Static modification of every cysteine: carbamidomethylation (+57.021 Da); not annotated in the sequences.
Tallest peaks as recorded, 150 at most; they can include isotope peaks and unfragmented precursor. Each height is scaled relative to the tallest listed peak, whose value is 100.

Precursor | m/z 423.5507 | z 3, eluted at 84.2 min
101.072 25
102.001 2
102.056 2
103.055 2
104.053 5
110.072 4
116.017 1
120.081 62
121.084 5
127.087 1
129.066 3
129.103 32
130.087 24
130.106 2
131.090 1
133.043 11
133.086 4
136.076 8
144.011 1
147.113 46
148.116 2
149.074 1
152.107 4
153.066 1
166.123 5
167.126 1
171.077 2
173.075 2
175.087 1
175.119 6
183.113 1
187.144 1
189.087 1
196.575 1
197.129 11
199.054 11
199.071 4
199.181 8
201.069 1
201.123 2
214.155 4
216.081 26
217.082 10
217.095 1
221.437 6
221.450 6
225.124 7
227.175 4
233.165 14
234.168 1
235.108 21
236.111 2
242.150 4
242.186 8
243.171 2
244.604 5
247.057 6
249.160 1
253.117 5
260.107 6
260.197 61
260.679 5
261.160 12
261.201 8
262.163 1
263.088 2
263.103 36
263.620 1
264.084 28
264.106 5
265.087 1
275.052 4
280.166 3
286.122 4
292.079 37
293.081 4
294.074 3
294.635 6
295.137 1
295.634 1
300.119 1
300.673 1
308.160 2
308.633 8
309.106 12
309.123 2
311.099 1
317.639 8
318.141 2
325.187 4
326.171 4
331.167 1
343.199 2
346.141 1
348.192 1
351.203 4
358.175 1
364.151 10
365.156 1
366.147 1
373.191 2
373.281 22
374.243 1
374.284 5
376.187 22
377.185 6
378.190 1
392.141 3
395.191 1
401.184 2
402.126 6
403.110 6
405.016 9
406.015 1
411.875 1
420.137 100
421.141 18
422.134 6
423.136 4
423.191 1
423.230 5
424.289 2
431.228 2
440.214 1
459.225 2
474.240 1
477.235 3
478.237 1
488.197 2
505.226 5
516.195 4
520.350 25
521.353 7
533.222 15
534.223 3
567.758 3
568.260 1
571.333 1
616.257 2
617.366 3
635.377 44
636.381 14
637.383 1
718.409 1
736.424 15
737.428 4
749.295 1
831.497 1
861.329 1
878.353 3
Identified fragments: 147.11 is y1+ +K; 260.20 is y2+ +L; 373.28 is y3+ +I; 187.14 is y3++; 520.35 is y4+ +F; 260.68 is y4++; 635.38 is y5+ +D; 736.42 is y6+ +T; 292.08 is b2+ +CM; 420.14 is b3+ +Q; 533.22 is b4+ +L; 749.30 is b6+ +TD; 129.10 is y1-H2O+; 130.09 is y1-NH3+; 242.19 is y2-H2O+; 243.17 is y2-NH3+; 617.37 is y5-H2O+; 718.41 is y6-H2O+; 831.50 is y7-H2O+; 402.13 is b3-H2O+; 403.11 is b3-NH3+; 516.20 is b4-NH3+; 616.26 is b5-H2O+; 878.35 is b7-H2O+; 133.04 is a1+; 264.08 is a2+; 392.14 is a3+; 505.23 is a4+; 189.09 is internal TD-CO; 199.07 is internal TD-H2O; 199.18 is internal IL-CO; 214.16 is internal QL-CO; 217.08 is internal TD; 227.18 is internal IL; 233.17 is internal FI-CO; 235.11 is internal DF-CO; 242.15 is internal QL; 260.11 is internal MQ; 261.16 is internal FI; 263.10 is internal DF; 325.19 is internal QLT-H2O; 343.20 is internal QLT; 346.14 is internal TDF-H2O; 364.15 is internal TDF; 373.19 is internal MQL; 374.24 is internal FIL; 376.19 is internal DFI; 474.24 is internal MQLT; 477.24 is internal LTDF; 101.07 is immonium Q; 104.05 is immonium M; 120.08 is immonium F; 121.08 is immonium F iso1; 130.11 is y1-H2O+ iso1; 131.09 is y1-NH3+ iso1; 148.12 is y1+ iso1; 234.17 is internal FI-CO iso1; 236.11 is internal DF-CO iso1; 261.20 is y2+ iso1; 262.16 is internal FI iso1; 264.11 is internal DF iso1; 265.09 is a2+ iso1; 293.08 is b2+ iso1; 365.16 is internal TDF iso1; 374.28 is y3+ iso1; 421.14 is b3+ iso1; 478.24 is internal LTDF iso1; 521.35 is y4+ iso1; 534.22 is b4+ iso1; 636.38 is y5+ iso1; 637.38 is y5+ iso2; 737.43 is y6+ iso1
Peptide: CMQLTDFILK (very high)
Formula: C56H93N13O16S2
Precursor error: -0.2 ppm
Explained intensity: 76%
Protein match: Large ribosomal subunit protein eL14 (RPL14, P50914)
Precursor neutral mass: 1267.630 Da
Residues the ladder does not order: C1-M2

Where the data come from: Source species: Homo sapiens. Sample conditions: material: kidney tissue; method: LC-MS/MS, Q Exactive HF. Cleavage enzyme: trypsin. These are HCD spectra.